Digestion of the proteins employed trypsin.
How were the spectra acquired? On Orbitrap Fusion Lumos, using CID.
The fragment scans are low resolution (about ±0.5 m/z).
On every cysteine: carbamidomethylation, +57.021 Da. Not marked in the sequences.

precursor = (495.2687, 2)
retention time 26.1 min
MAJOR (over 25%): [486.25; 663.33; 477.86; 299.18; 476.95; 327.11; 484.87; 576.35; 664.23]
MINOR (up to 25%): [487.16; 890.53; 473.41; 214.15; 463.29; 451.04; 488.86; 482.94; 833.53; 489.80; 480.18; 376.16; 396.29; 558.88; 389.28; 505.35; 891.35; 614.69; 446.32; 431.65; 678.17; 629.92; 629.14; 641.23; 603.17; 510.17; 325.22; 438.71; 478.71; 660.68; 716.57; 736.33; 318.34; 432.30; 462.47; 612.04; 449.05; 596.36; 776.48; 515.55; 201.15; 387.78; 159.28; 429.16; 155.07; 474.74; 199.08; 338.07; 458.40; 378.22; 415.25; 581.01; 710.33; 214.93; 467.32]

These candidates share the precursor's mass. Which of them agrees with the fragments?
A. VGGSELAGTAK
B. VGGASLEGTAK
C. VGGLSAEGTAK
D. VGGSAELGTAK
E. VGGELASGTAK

Select C (VGGLSAEGTAK). Tally of matched b and y ions: 6 for A, 8 for B, 11 for C, 7 for D and 7 for E.

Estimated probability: 99%
Fragment ions: 201.15 y2-NH3 | 214.15 b3 | 299.18 a4 | 327.11 b4 | 376.16 y4 | 396.29 b5-H2O | 467.32 b6-H2O | 486.25 prec-H2O++ | 505.35 y5 | 576.35 y6 | 596.36 b7-H2O | 663.33 y7 | 664.23 y7 M+1 | 776.48 y8 | 833.53 y9 | 890.53 y10 | 891.35 y10 M+1